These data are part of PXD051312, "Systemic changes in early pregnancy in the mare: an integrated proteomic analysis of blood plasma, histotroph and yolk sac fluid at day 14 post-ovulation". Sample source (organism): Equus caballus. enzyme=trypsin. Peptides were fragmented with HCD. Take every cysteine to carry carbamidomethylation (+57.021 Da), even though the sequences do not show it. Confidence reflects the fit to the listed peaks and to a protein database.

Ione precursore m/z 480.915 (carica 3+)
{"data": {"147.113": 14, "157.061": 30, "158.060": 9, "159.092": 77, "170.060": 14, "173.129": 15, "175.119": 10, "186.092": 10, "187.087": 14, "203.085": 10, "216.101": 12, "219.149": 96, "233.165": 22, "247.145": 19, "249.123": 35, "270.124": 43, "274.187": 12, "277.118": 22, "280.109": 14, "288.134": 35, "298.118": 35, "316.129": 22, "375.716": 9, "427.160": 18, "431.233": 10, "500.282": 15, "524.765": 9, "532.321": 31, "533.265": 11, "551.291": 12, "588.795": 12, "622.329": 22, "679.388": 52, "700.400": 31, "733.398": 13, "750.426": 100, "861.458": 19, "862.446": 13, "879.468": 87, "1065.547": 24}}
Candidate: VFEWEAFARGTK (prob. 0.99)
Modifications: none; Monoisotopic mass: 1439.7197 Da; Residues the ladder does not order: V1-F2, A8-T11
Peak identities:
y7: 750.43
a2: 219.15
y8: 879.47
immonium W: 159.09
y6: 679.39
int EW-H2O: 298.12
int EW-CO: 288.13
int FE-CO: 249.12
y5: 532.32
y9: 1065.55
int EW: 316.13
int FE: 277.12
b2: 247.15
y8-H2O: 861.46
y1: 147.11
y8-NH3: 862.45
y7-NH3: 733.40
y10-H2O^2: 588.80
y8-H2O^2: 431.23
y9-NH3^2: 524.77
y7^2: 375.72